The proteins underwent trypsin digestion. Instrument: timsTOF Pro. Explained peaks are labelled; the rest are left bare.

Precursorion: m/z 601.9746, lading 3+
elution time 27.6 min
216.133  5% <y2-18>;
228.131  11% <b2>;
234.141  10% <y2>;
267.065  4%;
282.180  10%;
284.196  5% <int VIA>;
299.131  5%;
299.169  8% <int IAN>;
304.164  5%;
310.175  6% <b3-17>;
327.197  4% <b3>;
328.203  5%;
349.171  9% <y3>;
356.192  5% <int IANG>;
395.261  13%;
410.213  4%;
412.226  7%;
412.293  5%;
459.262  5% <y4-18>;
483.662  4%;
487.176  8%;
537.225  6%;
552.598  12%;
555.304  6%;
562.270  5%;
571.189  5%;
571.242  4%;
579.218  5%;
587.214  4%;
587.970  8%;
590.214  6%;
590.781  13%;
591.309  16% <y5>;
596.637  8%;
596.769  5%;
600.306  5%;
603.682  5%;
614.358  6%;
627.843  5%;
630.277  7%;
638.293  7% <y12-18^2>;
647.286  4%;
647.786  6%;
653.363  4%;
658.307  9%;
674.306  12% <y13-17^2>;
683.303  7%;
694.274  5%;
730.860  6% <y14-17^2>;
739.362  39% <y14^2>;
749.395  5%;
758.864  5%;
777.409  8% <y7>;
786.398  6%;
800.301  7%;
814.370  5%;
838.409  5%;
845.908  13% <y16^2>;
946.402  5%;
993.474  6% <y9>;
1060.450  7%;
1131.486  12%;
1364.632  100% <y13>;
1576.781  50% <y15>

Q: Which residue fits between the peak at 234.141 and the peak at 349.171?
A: Between the peaks lies a gap of 115.030, matching asparagine (N) with deamidation, for which the residue mass is 115.027.

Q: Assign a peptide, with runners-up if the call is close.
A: {"LNVIANGEDTSVNKN(+0.98)SK": "90%", "LNVIANGEDTSVN(+0.98)KNSK": "5%"}

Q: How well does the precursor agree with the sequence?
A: The mass error is +0.5 ppm, as the calculated m/z is 601.9743.

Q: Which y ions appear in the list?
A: y2, y3, y5, y7, y9, y13, y14, y15 and y16.

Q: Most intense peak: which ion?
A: The peak at m/z 1364.632 is y13: the last 13 residues (ANGEDTSVNKNSK), charge 1+.